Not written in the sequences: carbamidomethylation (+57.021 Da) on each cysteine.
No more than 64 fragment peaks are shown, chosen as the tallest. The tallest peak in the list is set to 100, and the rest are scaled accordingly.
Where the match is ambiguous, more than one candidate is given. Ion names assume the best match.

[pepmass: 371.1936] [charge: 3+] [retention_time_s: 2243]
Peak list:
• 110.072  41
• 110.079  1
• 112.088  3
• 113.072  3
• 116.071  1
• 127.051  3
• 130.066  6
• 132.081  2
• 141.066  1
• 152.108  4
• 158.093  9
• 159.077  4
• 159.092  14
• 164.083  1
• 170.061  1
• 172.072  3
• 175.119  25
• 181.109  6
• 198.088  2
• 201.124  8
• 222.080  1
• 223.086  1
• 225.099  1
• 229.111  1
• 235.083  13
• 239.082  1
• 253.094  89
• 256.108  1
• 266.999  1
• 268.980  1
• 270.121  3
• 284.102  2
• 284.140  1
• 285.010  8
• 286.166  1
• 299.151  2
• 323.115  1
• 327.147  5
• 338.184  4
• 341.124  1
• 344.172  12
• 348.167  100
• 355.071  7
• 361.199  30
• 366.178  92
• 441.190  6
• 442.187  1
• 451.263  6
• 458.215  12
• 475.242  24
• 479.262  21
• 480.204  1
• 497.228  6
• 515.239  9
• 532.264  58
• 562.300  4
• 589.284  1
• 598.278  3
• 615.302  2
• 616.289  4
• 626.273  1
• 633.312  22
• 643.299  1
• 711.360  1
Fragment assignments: {"Imm-H": 110.07, "Imm-R-NH3": 112.09, "b2++": 127.05, "int(TG-H2O)": 141.07, "y1-NH3": 158.09, "int(TG)": 159.08, "Imm-W": 159.09, "int(GN)": 172.07, "y1": 175.12, "a2": 225.10, "b2-H2O": 235.08, "b2": 253.09, "a3": 338.18, "y2-NH3": 344.17, "b3-H2O": 348.17, "y2": 361.20, "b3": 366.18, "y3-NH3": 458.22, "y3": 475.24, "b4": 479.26, "y4-NH3": 515.24, "y4": 532.26, "b5-H2O": 562.30, "y5-H2O": 615.30, "y5-NH3": 616.29, "y5": 633.31}
Candidate: HDILTGNWR [0.99]
Modified residues: none; Share of listed intensity explained: 85%; Protein match: Poly(A)-specific ribonuclease PNLDC1 (PNLDC1, Q8NA58); Position in protein: 132-140

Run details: This one is from Homo sapiens. Digestion enzyme: trypsin. Fragmentation was carried out by HCD.